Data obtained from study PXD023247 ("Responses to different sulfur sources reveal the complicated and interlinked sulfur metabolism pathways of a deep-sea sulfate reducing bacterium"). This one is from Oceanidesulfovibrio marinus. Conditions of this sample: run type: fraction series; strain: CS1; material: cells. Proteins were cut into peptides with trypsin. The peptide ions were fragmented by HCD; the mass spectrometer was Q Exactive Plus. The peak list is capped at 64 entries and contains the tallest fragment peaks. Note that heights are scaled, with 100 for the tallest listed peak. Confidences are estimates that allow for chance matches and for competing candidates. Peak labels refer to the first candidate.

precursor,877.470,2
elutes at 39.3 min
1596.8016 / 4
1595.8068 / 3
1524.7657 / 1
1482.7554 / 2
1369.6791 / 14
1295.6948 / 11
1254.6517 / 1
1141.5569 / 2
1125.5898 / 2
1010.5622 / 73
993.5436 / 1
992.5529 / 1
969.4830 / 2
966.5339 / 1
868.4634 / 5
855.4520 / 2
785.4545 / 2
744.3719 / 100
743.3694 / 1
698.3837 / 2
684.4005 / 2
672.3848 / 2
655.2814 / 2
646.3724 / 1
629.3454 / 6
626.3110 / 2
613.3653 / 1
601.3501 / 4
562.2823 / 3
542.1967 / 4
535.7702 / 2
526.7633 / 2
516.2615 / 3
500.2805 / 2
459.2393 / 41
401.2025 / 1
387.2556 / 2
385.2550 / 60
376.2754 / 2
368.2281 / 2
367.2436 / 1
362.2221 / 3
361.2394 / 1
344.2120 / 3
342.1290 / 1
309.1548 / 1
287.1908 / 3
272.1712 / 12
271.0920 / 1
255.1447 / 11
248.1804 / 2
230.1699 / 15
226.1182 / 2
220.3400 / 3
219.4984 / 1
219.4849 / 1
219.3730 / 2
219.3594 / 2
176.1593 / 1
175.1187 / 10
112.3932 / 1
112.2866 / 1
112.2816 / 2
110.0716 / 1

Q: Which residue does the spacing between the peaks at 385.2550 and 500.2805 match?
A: The residue mass of aspartate (D) is 115.0269, which matches the gap of 115.0255.

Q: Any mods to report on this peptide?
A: Modified: yes (a TMT 6/10/11-plex tag on the N-terminus).

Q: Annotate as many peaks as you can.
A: 175.1187 = y1, 272.1712 = y2, 385.2550 = y3, 500.2805 = y4, 613.3653 = y5, 684.4005 = y6, 785.4545 = y7, 1010.5622 = y9, 1125.5898 = y10, 1295.6948 = y12, 287.1908 = b1, 344.2120 = b2, 459.2393 = b3, 516.2615 = b4, 629.3454 = b5, 744.3719 = b6, 969.4830 = b8, 1141.5569 = b10, 1254.6517 = b11, 1369.6791 = b12, 1482.7554 = b13, 255.1447 = y2-NH3, 367.2436 = y3-H2O, 368.2281 = y3-NH3, 992.5529 = y9-H2O, 993.5436 = y9-NH3, 601.3501 = a5, 868.4634 = p-H2O²⁺, 226.1182 = internal PQ, 401.2025 = internal TALD, 626.3110 = internal PQTALD, 230.1699 = cleaved tag

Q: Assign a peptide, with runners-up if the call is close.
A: (tmt)-GGDGLDPQTALDLPR, high, 99%